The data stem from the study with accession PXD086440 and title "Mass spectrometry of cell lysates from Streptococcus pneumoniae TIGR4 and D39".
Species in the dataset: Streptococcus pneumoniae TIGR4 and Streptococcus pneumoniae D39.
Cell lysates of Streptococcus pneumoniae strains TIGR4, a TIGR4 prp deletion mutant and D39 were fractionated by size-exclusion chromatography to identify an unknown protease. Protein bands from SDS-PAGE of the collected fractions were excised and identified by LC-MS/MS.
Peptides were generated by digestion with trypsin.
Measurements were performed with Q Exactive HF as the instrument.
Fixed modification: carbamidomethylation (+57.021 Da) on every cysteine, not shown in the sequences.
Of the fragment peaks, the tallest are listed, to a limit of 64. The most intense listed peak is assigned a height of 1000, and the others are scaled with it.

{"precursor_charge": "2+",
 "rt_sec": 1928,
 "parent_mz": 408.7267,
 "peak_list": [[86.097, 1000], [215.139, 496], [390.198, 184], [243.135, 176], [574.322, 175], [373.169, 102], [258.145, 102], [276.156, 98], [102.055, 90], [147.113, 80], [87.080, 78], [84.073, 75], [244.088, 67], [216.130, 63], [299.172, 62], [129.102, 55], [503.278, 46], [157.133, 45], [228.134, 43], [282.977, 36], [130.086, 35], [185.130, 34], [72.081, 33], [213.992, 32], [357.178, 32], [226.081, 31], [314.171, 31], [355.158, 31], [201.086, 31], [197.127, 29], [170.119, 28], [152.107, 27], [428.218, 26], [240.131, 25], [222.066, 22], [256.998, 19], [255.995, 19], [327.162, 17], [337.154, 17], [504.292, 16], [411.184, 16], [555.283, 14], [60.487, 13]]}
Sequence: LEALNEK (confidence 99%)
Modifications: none | Share of listed intensity explained: 81% | Bonds covered: 5 of 6 | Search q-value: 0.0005 | Source protein: Chaperone protein DnaK (dnaK, Q04LY0) | Protein's organism: Streptococcus pneumoniae | Neutral mass: 815.439 Da
Labelled peaks: 147.113 -> y1, 276.156 -> y2, 390.198 -> y3, 503.278 -> y4, 574.322 -> y5, 243.135 -> b2, 314.171 -> b3, 129.102 -> y1-H2O, 130.086 -> y1-NH3, 258.145 -> y2-H2O, 373.169 -> y3-NH3, 215.139 -> a2, 157.133 -> int AL-CO, 185.130 -> int AL, 201.086 -> int EA, 228.134 -> int LN, 299.172 -> int ALN, 357.178 -> int LNE, 428.218 -> int EALN, 86.097 -> imm. L/I, 102.055 -> imm. E